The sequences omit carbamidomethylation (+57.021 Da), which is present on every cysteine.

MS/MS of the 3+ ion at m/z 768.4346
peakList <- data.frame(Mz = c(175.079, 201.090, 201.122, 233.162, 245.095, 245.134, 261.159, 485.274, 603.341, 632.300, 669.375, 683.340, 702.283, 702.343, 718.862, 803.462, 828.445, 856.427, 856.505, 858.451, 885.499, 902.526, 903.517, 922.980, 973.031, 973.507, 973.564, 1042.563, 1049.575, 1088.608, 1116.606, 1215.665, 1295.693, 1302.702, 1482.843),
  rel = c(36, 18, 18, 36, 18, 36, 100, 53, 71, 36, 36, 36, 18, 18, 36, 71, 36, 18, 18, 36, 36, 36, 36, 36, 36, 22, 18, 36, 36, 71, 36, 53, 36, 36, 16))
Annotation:
mz,ion
603.341,y5
803.462,y7 +SL
902.526,y8 +V
261.159,b2 +LF
1116.606,b10
1215.665,b11 +V
1302.702,b12 +S
885.499,y8-NH3
1482.843,b14-H2O
233.162,a2
Candidate: LFVVDDEGKLVSVVSLSDILR
How sure: probable, 90%
Close rivals: n/a
Modified residues: none | Formula: C104H175N25O33 | Mass error: +1.5 ppm | Explained intensity: 38% | Cleavages seen: 7 of 20 | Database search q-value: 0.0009 | Order taken from the database: L1-F2, V3-L10, S15-L16, S17-R21

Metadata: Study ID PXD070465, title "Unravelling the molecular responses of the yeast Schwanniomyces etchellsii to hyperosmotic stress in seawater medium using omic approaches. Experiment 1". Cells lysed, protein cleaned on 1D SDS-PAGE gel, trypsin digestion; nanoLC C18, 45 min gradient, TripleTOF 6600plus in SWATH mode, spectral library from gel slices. Proteolytic enzyme: trypsin. The experiment used TripleTOF 6600+ as its mass spectrometer.